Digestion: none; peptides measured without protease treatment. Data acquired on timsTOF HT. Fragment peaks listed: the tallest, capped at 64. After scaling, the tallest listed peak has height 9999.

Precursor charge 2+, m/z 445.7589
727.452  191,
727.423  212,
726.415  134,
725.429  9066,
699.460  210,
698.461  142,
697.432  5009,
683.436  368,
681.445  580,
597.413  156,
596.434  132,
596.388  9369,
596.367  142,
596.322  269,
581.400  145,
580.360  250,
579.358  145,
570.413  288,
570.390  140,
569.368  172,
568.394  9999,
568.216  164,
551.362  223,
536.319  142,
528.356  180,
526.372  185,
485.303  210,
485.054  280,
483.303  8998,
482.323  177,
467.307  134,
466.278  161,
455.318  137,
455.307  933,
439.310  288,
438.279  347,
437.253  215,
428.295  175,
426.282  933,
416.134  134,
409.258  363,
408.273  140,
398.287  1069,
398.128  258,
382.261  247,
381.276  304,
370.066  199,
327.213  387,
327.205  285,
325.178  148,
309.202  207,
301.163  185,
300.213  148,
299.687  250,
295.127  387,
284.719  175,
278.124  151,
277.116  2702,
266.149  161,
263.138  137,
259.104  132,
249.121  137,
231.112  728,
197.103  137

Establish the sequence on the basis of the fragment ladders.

Precursor m/z 445.7589 at 2+ works out to 889.503 Da neutral mass.

From a start of one proton (1.007), the b ions read from the N-terminal end:
b ion 327.213: +326.206 = a gap (residues unknown)
b ion 426.282: +99.069 = V
b ion 483.303: +57.021 = G
b ion 596.388: +113.085 = L/I
b ion 725.429: +129.041 = E
End of the b ladder to MH+ - H2O: 147.07 = F

Sequence with mass gaps: <gap 326.206>VGLEF. Mass does not tell L from I, so L stands for either.

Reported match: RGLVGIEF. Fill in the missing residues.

326.206 Da is RGL, whose residues add up to 326.207.
Whole peptide: calculated 889.502 Da, measured 889.503.

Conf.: fairly high
Other candidates: GRLVGIFE | very low
What each peak is, taking the likeliest candidate:
mz,ion
197.10,b2-17
277.12,y2-18
295.13,y2
309.20,b3-18
327.21,b3
398.29,a4
408.27,b4-18
409.26,b4-17
426.28,b4
455.31,a5
466.28,b5-17
483.30,b5
568.39,a6
579.36,b6-17
596.39,b6
697.43,a7
725.43,b7